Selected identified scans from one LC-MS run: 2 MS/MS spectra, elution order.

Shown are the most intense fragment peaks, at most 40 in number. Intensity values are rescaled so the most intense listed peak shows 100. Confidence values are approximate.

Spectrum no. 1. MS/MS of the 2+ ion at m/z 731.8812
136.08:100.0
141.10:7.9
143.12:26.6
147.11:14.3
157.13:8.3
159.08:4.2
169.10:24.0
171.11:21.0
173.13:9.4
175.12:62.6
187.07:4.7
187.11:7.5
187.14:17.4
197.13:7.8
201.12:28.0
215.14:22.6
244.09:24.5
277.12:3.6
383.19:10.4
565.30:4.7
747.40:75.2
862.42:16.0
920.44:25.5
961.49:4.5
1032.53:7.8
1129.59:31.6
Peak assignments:
| m/z | ion |
|---|---|
| 175.12 | y1 |
| 747.40 | y7 |
| 862.42 | y8 |
| 961.49 | y9 |
| 1032.53 | y10 |
| 1129.59 | y11 |
| 565.30 | y11^2 |
| 171.11 | b2 |
| 143.12 | a2 |
| 141.10 | int(PA-CO) |
| 169.10 | int(PA) |
| 187.14 | int(LT-CO) |
| 197.13 | int(LT-H2O) |
| 215.14 | int(LT) |
| 383.19 | int(PAVD) |
| 136.08 | Imm-Y |
Top hit: GLYPAVDPLTSSSR
Certainty: high, 99%
PTMs: none
Explained intensity: 77%
Neutral mass: 1461.748 Da

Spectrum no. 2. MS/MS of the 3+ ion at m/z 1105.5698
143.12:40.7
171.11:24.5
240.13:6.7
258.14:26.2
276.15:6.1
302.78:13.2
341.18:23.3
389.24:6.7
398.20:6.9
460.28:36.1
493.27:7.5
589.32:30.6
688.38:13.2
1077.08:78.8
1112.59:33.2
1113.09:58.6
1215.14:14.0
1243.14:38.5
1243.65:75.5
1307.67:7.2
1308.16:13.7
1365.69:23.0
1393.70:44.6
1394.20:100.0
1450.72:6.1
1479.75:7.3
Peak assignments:
| m/z | ion |
|---|---|
| 276.15 | y2 |
| 389.24 | y3 |
| 460.28 | y4 |
| 589.32 | y5 |
| 688.38 | y6 |
| 1077.08 | y19^2 |
| 1112.59 | y20^2 |
| 1243.14 | y23^2 |
| 1307.67 | y24^2 |
| 1393.70 | y26^2 |
| 171.11 | b2 |
| 258.14 | b3 |
| 240.13 | b3-H2O |
| 341.18 | b4-H2O |
| 398.20 | b5-H2O |
| 143.12 | a2 |
| 1113.09 | y20^2 isotope |
| 1243.65 | y23^2 isotope |
| 1308.16 | y24^2 isotope |
| 1394.20 | y26^2 isotope |
Top hit: GLSTGLGDEGGFAPNLDSNREALELIVEAIEK
Certainty: fairly high, 90%
PTMs: none
Explained intensity: 90%
Neutral mass: 3313.688 Da

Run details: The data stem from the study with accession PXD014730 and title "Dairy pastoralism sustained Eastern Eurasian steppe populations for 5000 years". Dental calculus demineralized, proteins extracted with a modified SP3 protocol, digested and analysed by LC-MS/MS on a Thermo Q Exactive. Sample conditions: organism: Homo sapiens (ancient); material: dental calculus; extract: demineralized, SP3 protein extraction. Protease for the digest: trypsin. Acquired on Q Exactive.